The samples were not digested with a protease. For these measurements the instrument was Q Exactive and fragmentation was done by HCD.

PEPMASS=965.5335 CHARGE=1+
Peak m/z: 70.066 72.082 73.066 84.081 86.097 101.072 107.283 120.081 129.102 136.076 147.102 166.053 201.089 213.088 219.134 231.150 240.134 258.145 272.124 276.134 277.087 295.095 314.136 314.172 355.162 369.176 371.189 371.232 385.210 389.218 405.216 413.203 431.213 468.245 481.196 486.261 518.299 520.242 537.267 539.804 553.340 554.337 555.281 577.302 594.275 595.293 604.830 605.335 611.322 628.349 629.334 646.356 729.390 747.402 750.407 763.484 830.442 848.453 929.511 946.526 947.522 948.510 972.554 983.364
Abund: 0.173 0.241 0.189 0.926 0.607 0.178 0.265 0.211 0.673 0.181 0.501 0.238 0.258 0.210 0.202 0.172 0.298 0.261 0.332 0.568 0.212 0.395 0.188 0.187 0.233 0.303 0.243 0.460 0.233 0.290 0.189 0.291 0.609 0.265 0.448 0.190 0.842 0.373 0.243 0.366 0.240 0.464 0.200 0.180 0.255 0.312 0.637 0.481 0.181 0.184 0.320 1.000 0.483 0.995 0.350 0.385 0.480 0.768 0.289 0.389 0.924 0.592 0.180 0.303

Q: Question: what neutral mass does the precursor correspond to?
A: Applying (m/z − 1.00728) × 1 yields 964.526 Da.

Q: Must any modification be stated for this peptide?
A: Negative.

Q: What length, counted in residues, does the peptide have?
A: The peptide has 8 residues.

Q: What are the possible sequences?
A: KEIFQTTV, 99%

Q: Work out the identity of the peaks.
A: y2 = 219.134 | b2 = 258.145 | b3 = 371.232 | b4 = 518.299 | b5 = 646.356 | b6 = 747.402 | b7 = 848.453 | y4-NH3 = 431.213 | y5-H2O = 577.302 | b5-H2O = 628.349 | b5-NH3 = 629.334 | b6-H2O = 729.390 | b7-H2O = 830.442 | prec-H2O = 947.522 | prec-NH3 = 948.510 | internal-IFQ = 389.218 | imm. V = 72.082 | imm. K-NH3 = 84.081 | imm. L/I = 86.097 | imm. Q = 101.072 | imm. F = 120.081

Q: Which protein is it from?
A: Transformation/transcription domain-associated protein (TRRAP, Q9Y4A5), residues 648 to 655.

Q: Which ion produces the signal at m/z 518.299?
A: m/z 518.299 corresponds to b4, i.e. the first 4 residues (KEIF), charge 1+.

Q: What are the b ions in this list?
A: b2, b3, b4, b5, b6 and b7.

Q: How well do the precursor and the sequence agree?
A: The error is +3.4 ppm relative to the theoretical m/z of 965.5302.